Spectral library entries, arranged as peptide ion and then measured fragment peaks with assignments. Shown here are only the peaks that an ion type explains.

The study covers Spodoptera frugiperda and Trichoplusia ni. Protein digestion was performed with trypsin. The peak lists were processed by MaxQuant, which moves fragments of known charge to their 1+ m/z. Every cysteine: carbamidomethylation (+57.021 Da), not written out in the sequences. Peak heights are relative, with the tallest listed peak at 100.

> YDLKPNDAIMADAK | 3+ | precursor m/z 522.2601
129.103 (rel. 47) <y1-H2O>
130.087 (rel. 2) <y1-NH3>
136.076 (rel. 66) <imm(Y)>
147.113 (rel. 7) <y1>
200.140 (rel. 3) <y2-H2O>
201.124 (rel. 4) <y2-NH3>
212.104 (rel. 2) <PN internal>
217.137 (rel. 3) <IM-CO internal>
218.150 (rel. 28) <y2>
242.187 (rel. 6) <LK internal>
245.132 (rel. 2) <IM internal>
251.103 (rel. 14) <a2>
279.098 (rel. 16) <b2>
315.166 (rel. 2) <y3-H2O>
318.112 (rel. 10) <MAD internal>
327.130 (rel. 7) <PND internal>
333.178 (rel. 9) <y3>
389.149 (rel. 4) <MADA internal>
392.183 (rel. 4) <b3>
398.168 (rel. 10) <PNDA internal>
404.215 (rel. 20) <y4>
455.225 (rel. 2) <KPND internal>
511.252 (rel. 6) <PNDAI internal>
520.279 (rel. 2) <b4>
535.255 (rel. 65) <y5>
648.340 (rel. 33) <y6>
719.378 (rel. 9) <y7>
834.403 (rel. 6) <y8>
846.401 (rel. 35) <b7>
889.442 (rel. 4) <a8>
899.421 (rel. 3) <b8-H2O>
900.412 (rel. 5) <b8-NH3>
917.438 (rel. 35) <b8>
948.446 (rel. 6) <y9>
1027.482 (rel. 6) <y10-H2O>
1030.522 (rel. 8) <b9>
1045.500 (rel. 100) <y10>
1156.573 (rel. 2) <y11-NH3>
1173.594 (rel. 20) <y11>
1286.681 (rel. 8) <y12>
1384.686 (rel. 2) <y13-NH3>
1401.708 (rel. 21) <y13>
P(correct): 99%